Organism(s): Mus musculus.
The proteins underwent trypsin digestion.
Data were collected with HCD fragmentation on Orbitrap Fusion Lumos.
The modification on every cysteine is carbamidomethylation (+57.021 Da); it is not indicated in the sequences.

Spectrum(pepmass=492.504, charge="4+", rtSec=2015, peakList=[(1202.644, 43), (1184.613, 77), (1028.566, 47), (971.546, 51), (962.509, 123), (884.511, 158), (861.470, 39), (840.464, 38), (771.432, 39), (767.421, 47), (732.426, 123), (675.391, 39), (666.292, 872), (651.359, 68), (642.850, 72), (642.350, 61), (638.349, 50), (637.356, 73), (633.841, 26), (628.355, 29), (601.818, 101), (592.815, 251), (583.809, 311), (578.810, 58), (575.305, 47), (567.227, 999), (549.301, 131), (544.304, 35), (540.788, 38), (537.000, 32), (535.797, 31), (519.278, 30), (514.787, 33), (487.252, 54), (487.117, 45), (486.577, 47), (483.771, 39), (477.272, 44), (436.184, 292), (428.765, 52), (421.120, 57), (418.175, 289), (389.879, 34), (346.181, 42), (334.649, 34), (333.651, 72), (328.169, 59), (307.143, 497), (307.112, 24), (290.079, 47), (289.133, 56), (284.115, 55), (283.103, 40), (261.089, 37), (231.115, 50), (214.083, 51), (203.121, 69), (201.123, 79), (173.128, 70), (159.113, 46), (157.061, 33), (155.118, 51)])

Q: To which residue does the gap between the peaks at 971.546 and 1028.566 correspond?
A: A residue mass of 57.021, that of glycine (G), matches the observed gap of 57.020.

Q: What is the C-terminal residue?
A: K, that is, lysine.

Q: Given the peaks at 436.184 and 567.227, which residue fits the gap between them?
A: Subtraction gives 131.043, which matches the residue mass of methionine (M) (131.040).

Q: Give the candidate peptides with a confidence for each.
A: KLKETNGLSGSSVVMECK (0.99)

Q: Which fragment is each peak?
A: internal LS-CO (173.128), internal LS (201.123), internal VM-CO (203.121), internal VM (231.115), internal ME (261.089), y4^2+ (284.115), y2-H2O (289.133), internal EC (290.079), y2 (307.143), y5^2+ (333.651), y3-H2O (418.175), internal MEC (421.120), y3 (436.184), b9-H2O^2+ (477.272), b10^2+ (514.787), b11-H2O^2+ (549.301), y4 (567.227), b12-H2O^2+ (592.815), b12^2+ (601.818), b13-H2O^2+ (642.350), b13-H2O^2+ 13C (642.850), b13^2+ (651.359), y5 (666.292), b7 (771.432), b8 (884.511), b9 (971.546), b10 (1028.566), b12-H2O (1184.613), b12 (1202.644)

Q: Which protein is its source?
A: Titin (Ttn, A2ASS6), residues 8575 to 8592.

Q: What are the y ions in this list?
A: y2, y3, y4 and y5.

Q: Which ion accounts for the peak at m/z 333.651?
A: It is y5^2+ at m/z 333.651: the last 5 residues (VMECK), charge 2+.

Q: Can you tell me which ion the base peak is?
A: The peak at m/z 567.227 is the ion y4, which here means the last 4 residues (MECK), charge 1+.